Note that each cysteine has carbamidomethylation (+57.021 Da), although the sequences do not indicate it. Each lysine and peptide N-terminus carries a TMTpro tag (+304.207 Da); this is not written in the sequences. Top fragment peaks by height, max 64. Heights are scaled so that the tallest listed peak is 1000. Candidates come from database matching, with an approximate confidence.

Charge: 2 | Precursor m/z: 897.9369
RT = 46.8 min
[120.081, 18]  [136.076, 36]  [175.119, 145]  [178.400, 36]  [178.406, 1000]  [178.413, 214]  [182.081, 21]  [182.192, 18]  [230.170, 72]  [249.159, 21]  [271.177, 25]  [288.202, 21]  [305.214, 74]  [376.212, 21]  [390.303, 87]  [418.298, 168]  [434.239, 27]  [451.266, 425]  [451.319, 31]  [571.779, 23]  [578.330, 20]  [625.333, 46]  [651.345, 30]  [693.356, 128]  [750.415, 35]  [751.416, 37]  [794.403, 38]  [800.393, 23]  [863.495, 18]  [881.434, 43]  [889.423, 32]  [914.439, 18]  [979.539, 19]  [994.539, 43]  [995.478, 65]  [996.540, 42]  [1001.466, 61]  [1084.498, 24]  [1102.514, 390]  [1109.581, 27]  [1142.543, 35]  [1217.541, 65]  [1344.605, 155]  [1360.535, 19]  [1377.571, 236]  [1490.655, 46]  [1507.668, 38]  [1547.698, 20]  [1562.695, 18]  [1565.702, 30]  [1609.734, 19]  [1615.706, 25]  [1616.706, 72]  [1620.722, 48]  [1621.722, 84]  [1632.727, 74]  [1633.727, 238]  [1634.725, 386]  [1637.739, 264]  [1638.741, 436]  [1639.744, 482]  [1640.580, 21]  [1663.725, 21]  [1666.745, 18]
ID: ICDTSNFSDYIR - almost certain
Calculated mass: 1793.8579 Da
Backbone bonds with an ion: 10 of 11
Measured neutral mass: 1793.859 Da
Fragment annotation: 120.081: imm. F; 136.076: imm. Y; 175.119: y1; 271.177: y2-17; 288.202: y2; 305.214: cleaved tag; 390.303: a1; 418.298: b1; 434.239: y3-17; 451.266: y3; 578.330: b2; 693.356: b3; 794.403: b4; 800.393: y6; 881.434: b5; 889.423: prec-17^2+; 914.439: y7; 995.478: b6; 1001.466: y8; 1084.498: y9-18; 1102.514: y9; 1142.543: b7; 1217.541: y10; 1344.605: b9; 1360.535: y11-17; 1377.571: y11; 1507.668: b10

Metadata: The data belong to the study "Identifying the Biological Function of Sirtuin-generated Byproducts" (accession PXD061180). The sample comes from Homo sapiens. The sample: strain: HCT116; material: cell lysate; extract: soluble fraction after 48-58 °C heat gradient; multiplexed treatments: water control, O-acetyl-ADP-ribose, ADP-ribose, nicotinamide, NAD, AMP (1 mM each). Protein cleavage by trypsin. Fragmentation: HCD; instrument: Orbitrap Fusion Lumos.